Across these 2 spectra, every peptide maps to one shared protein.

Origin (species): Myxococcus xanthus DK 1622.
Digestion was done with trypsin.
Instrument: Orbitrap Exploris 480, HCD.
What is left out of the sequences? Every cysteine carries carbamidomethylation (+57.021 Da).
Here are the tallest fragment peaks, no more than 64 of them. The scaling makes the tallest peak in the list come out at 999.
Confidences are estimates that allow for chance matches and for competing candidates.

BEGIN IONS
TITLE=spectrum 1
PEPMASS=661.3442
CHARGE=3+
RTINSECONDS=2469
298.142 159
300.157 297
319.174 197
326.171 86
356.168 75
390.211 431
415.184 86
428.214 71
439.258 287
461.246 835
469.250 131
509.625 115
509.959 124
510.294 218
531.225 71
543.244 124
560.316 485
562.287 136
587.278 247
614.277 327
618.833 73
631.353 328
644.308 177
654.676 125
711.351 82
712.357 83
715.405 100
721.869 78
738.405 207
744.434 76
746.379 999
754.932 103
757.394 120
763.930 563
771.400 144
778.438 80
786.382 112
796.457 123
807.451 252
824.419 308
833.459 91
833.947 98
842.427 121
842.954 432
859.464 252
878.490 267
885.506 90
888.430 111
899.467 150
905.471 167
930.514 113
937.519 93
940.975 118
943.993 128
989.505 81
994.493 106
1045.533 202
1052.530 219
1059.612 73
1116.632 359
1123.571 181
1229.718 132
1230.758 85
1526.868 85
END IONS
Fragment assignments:
y3	319.174
y4	390.211
y5	461.246
y6	560.316
y7	631.353
y8	746.379
y9	859.464
y10	930.514
y11	1045.533
b3	300.157
b4	428.214
b5	543.244
b6	614.277
b8	824.419
b10	1052.530
b11	1123.571
y9-NH3	842.427
DALD internal	415.184
PLLD internal	439.258
PLLDA internal	510.294
Peptide matches: {"LDAQDAPLLDALDAVAASGR": "secure"}
Looks chimeric with: AMEAAGILMAASPAELGTTLQEALKR (4+, m/z 661.60): b6 531.225, b7 644.308, y6 744.434, b8 757.394, b9 888.430, y11 1229.718, y14 1526.868

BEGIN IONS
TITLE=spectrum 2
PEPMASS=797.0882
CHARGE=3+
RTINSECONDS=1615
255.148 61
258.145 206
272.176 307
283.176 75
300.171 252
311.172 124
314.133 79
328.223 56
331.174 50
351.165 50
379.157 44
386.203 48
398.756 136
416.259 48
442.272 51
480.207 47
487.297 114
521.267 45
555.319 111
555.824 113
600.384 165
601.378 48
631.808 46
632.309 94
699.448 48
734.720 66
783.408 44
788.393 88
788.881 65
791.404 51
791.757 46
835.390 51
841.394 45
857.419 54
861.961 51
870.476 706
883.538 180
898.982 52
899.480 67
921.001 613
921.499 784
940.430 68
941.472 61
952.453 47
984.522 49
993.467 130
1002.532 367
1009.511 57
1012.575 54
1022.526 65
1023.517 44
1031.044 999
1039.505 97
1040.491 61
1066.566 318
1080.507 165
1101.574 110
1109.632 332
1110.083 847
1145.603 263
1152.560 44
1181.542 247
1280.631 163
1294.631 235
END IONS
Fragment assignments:
y3	416.259
y4	487.297
y5	600.384
y6	699.448
y7^2	398.756
y8	883.538
y8^2	442.272
y9	1012.575
y10	1109.632
y10^2	555.319
y15^2	870.476
y16^2	921.001
y17^2	1002.532
y18^2	1031.044
y19^2	1066.566
y20^2	1110.083
y21^2	1145.603
b3	258.145
b5	386.203
b12	1280.631
y15-NH3^2	861.961
y18-NH3^2	1022.526
y20-NH3^2	1101.574
b4-H2O	311.172
b7-H2O	632.309
b12-H2O^2	631.808
PES internal	314.133
y10^2 isotope	555.824
y16^2 isotope	921.499
Peptide matches: {"VASAGYTPFRETPESPVIALQR": "secure"}

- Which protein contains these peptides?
  Glutamate--cysteine ligase (MXAN_5806, Q1D080).

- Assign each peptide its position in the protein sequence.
  VASAGYTPFRETPESPVIALQR (67-88), LDAQDAPLLDALDAVAASGR (401-420).

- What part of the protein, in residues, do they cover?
  Residues covered: 42; residues in the protein: 445; coverage: 9%.